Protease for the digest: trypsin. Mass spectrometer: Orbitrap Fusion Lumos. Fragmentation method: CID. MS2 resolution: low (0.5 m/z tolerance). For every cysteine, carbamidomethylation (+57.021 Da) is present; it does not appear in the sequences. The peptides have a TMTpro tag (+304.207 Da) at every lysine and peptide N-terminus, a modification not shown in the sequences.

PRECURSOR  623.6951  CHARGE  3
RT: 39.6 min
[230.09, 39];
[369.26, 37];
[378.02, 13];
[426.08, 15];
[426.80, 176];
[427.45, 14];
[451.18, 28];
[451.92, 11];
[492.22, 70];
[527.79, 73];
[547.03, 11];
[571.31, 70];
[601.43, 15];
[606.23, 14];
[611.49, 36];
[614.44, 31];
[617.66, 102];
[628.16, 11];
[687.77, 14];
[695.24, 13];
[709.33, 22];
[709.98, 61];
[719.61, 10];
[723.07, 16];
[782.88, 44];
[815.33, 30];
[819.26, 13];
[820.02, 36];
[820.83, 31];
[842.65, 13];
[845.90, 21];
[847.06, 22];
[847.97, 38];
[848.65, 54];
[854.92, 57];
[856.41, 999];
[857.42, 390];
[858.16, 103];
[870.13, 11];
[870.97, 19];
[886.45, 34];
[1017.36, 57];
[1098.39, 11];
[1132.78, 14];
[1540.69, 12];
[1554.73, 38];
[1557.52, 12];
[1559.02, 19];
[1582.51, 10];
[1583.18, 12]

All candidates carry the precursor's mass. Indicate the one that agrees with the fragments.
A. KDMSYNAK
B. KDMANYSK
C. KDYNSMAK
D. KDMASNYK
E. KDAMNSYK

KDMASNYK, labeled D.

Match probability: 99%
Ions assigned:
| m/z | ion |
|---|---|
| 451.18 | y1 +K |
| 614.44 | y2 +Y |
| 815.33 | y4 +SN |
| 886.45 | y5 +A |
| 1017.36 | y6 +M |
| 369.26 | b1++ +K |
| 426.80 | b2++ +D |
| 492.22 | b3++ +M |
| 527.79 | b4++ +A |
| 571.31 | b5++ +S |
| 709.98 | b7++ +NY |
| 709.33 | a1 |
| 617.66 | p-H2O+++ |